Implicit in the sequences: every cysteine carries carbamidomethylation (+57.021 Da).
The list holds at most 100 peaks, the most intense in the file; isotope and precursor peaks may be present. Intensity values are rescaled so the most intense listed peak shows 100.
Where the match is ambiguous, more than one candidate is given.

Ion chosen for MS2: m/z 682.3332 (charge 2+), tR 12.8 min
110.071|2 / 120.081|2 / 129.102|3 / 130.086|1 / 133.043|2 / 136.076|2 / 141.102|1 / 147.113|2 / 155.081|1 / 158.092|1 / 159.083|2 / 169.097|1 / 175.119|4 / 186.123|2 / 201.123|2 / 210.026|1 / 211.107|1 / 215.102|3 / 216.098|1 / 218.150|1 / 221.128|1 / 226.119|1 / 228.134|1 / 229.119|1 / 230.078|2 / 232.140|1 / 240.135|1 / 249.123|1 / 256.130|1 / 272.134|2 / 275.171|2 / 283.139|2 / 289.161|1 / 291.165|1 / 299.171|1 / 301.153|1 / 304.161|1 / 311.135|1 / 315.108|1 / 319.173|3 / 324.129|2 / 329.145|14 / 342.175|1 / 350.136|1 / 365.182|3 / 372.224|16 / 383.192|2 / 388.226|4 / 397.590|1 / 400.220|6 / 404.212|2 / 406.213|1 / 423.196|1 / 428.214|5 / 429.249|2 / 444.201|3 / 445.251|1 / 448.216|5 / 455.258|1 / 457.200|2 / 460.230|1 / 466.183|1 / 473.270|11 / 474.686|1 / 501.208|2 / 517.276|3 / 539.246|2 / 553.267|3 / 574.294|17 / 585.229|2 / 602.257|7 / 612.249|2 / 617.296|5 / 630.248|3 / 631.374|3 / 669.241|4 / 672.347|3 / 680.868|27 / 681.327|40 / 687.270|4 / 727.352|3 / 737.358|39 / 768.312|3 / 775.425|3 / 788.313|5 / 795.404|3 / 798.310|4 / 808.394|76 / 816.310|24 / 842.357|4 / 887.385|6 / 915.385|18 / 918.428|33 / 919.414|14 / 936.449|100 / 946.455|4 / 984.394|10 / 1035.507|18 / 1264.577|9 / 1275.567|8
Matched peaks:
936.449,y8
808.394,y7
737.358,y6
918.428,y8-H2O
1035.507,y9
574.294,y5
329.145,b3
919.414,y8-NH3
1264.577,y11
400.220,a4
428.214,b4
175.119,y1
388.226,y3
215.102,b2
517.276,y4
539.246,b5-NH3
457.200,DNVQ internal
201.123,EV-CO internal
136.076,imm Y
230.078,DN internal
272.134,y2-NH3
228.134,VQ internal
299.171,VQA internal
311.135,b3-H2O
350.136,YGE internal
289.161,y2
301.153,a3
158.092,y1-NH3
229.119,EV internal
342.175,NVQ internal
211.107,EV-H2O internal
Peptide candidates:
1) VDNVQAYGEVNR (0.99)
Modifications: none | Elemental formula: C57H90N18O21 | Calculated monoisotopic mass: 1362.6528 Da | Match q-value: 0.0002 | From protein: EIF2B subunit epsilon/gamma LbH domain-containing protein (PPAR00522_LOCUS20257, A0A7S0VKK6) | Order not fixed by the main ion series: none

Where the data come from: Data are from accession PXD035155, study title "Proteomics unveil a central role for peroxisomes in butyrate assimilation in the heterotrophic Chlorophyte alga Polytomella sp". The sample under study is from Polytomella sp. SAG 198.80. Recorded for this sample: strain: SAG 198.80; material: cells; medium: HAP medium with acetate (1 gC/L); time: exponential growth phase. Protease: trypsin. Spectra from Q Exactive HF.